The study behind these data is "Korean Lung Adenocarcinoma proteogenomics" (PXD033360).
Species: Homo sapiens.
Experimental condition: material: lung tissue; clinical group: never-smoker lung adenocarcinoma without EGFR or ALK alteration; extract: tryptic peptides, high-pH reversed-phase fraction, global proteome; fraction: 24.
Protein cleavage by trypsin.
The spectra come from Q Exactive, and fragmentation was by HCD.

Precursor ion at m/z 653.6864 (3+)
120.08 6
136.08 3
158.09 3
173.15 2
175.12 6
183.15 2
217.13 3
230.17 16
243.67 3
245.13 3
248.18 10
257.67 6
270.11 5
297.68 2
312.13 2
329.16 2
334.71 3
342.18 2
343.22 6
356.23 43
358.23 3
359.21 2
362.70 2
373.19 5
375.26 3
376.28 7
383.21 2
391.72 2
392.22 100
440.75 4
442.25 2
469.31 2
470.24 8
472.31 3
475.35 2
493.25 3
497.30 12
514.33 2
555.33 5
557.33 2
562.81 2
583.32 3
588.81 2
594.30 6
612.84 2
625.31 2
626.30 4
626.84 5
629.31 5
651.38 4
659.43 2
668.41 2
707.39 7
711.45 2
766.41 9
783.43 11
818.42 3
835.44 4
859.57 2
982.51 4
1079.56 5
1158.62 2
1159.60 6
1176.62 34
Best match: [TMT6plex]-QRPGDPPFQITFNGR
Conf.: 99%
Mods: a TMT 6/10/11-plex tag on the N-terminus
Elemental formula: C85[13C]4H136N25[15N]O24
Matched intensity: 71%
Bonds covered: 11 of 14
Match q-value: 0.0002
Source protein: Prolyl endopeptidase FAP (FAP, Q12884)
Protein's organism: Homo sapiens
Precursor neutral mass: 1958.037 Da
Order not fixed by the main ion series: P3-G4, F12-G14
Assigned peaks: 120.08 [immonium F], 158.09 [y1-NH3], 175.12 [y1], 217.13 [int. PF-CO], 230.17 [whole tag], 245.13 [int. PF], 257.67 [b2 2+], 270.11 [int. PGD], 297.68 [b3-NH3 2+], 329.16 [y3-NH3], 334.71 [b4 2+], 342.18 [int. PPF], 358.23 [b1], 373.19 [int. PFQ], 383.21 [b5-H2O 2+], 392.22 [b5 2+], 440.75 [b6 2+], 470.24 [int. PPFQ], 493.25 [y4], 497.30 [b2-NH3], 514.33 [b2], 562.81 [b8 2+], 583.32 [int. PPFQI], 588.81 [y10 2+], 594.30 [y5], 626.84 [b9 2+], 651.38 [b4-NH3], 668.41 [b4], 707.39 [y6], 766.41 [b5-NH3], 783.43 [b5], 818.42 [y7-NH3], 835.44 [y7], 982.51 [y8], 1079.56 [y9], 1159.60 [y10-NH3], 1176.62 [y10]